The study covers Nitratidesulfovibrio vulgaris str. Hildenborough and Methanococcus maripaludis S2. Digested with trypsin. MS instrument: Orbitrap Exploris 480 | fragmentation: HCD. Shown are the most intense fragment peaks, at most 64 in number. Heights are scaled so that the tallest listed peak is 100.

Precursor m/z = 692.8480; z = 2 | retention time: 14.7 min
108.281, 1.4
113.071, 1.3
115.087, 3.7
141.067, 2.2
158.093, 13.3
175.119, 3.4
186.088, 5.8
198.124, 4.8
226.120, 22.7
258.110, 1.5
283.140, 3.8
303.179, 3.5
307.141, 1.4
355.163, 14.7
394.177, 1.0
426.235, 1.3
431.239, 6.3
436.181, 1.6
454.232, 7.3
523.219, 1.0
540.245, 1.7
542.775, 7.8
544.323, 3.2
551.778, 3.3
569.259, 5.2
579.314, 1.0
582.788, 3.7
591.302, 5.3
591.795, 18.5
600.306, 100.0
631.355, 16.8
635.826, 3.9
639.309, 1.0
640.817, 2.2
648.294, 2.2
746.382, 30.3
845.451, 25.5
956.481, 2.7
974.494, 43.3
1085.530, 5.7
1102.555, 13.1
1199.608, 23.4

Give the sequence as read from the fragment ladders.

With a charge of 2+, the precursor at m/z 692.8480 amounts to 1383.681 Da as a neutral molecule.

We read the y series from the C-terminus, starting from water plus a proton (19.018):
y1 175.119: +156.101 = R
y2 303.179: +128.060 = Q
y3 431.239: +128.060 = Q
y4 544.323: +113.084 = L/I
y5 631.355: +87.032 = S
y6 746.382: +115.027 = D
y7 845.451: +99.069 = V
y8 974.494: +129.043 = E
y9 1102.555: +128.061 = Q
y10 1199.608: +97.053 = P
From the final y ion to the full peptide (MH+): 185.08 = a mass that would fit A + N, or G + Q

b series | from N-terminus | start H+ (1.007):
b2 186.088: +185.081 = a mass that would fit A + N, or G + Q
b3 283.140: +97.052 = P
b5 540.245: +257.105 = a mass that would fit A + W, or E + Q
b6 639.309: +99.064 = V

Result: <gap 185.081>PQEVDSLQQR, incomplete where a mass is shown. I and L are not distinguished.

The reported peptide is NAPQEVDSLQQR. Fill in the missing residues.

185.081 = NA (calculated 185.080)
Calculated mass 1383.674 Da; observed 1383.681 Da.

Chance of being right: 99%
Assignments:
158.093,a(2)
175.119,y(1)
186.088,b(2)
198.124,int. PQ-CO
226.120,int. PQ
258.110,int. QE
283.140,b(3)
303.179,y(2)
355.163,int. PQE
394.177,b(4)-NH3
431.239,y(3)
454.232,int. PQEV
523.219,b(5)-NH3
540.245,b(5)
542.775,y(9)-H2O^2
544.323,y(4)
551.778,y(9)^2
569.259,int. PQEVD
591.302,y(10)-H2O^2
591.795,y(10)-NH3^2
600.306,y(10)^2
631.355,y(5)
635.826,y(11)^2
639.309,b(6)
746.382,y(6)
845.451,y(7)
956.481,y(8)-H2O
974.494,y(8)
1085.530,y(9)-NH3
1102.555,y(9)
1199.608,y(10)